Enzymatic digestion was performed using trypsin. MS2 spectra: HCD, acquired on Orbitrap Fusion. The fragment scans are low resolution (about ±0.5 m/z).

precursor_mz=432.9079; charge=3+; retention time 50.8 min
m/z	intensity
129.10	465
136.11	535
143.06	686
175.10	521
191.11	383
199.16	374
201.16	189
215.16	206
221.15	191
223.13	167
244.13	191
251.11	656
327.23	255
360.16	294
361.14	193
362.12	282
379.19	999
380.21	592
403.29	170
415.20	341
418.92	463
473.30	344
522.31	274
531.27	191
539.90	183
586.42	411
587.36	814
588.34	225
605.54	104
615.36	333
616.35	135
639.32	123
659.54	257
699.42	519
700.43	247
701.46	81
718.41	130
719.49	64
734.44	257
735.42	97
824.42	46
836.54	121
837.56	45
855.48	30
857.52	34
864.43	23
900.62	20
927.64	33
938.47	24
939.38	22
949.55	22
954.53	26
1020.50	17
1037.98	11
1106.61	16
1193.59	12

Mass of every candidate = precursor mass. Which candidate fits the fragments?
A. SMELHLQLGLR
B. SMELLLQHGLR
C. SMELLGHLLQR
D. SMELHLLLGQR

Select D (SMELHLLLGQR).

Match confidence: 0.99
Peaks accounted for: y(1) at 175.10, a(2) at 191.11, y(3) at 360.16, y(7)^2 at 418.92, y(4) at 473.30, y(9)-NH3^2 or y(9)-H2O^2 at 531.27, y(9)^2 at 539.90, y(5) at 586.42, y(10)^2 at 605.54, y(6) at 699.42, y(6) M+1 at 700.43, b(7) at 824.42, y(7) at 836.54, y(7) M+1 at 837.56, y(8) at 949.55